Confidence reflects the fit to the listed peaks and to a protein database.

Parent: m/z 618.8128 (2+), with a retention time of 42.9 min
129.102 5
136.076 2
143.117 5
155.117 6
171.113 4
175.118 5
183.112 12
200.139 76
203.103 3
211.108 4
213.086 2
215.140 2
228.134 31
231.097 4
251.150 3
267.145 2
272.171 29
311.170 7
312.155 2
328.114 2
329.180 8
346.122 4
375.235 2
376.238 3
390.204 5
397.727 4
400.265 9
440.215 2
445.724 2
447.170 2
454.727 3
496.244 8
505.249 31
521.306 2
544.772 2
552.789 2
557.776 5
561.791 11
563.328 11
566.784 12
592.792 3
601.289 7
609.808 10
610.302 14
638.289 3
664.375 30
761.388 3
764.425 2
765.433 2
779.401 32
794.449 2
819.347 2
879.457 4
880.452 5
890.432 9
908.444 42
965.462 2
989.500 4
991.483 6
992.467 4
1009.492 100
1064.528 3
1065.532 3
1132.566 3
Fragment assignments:
136.076 → imm. Y
175.118 → y1
200.139 → a2
203.103 → TE-CO internal
211.108 → b2-NH3
213.086 → TE-H2O internal
215.140 → LT internal
228.134 → b2
231.097 → TE internal
272.171 → y2
311.170 → b3-H2O
312.155 → b3-NH3
328.114 → TED-H2O internal
329.180 → b3
346.122 → TED internal
390.204 → y6++
400.265 → y3
440.215 → b4-H2O
445.724 → y7-H2O++
447.170 → TEDT internal
454.727 → y7++
496.244 → y8-H2O++
505.249 → y8++
552.789 → y9-H2O++
561.791 → y9++
563.328 → y4
609.808 → parent-H2O++
610.302 → parent-NH3++
664.375 → y5
761.388 → y6-H2O
779.401 → y6
819.347 → b7-H2O
890.432 → y7-H2O
908.444 → y7
965.462 → b8
991.483 → y8-H2O
992.467 → y8-NH3
1009.492 → y8
Interpretation: NLTEDTYKPR (prob. 99%)
Elemental formula: C53H85N15O19 | Calculated mass: 1235.6146 Da | Precursor mass error: -2.9 ppm | Intensity explained: 83% | Bonds covered: 9 of 9 | Organism: Homo sapiens | Measured neutral mass: 1235.611 Da

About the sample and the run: The sample comes from Homo sapiens. The peptide ions were fragmented by HCD.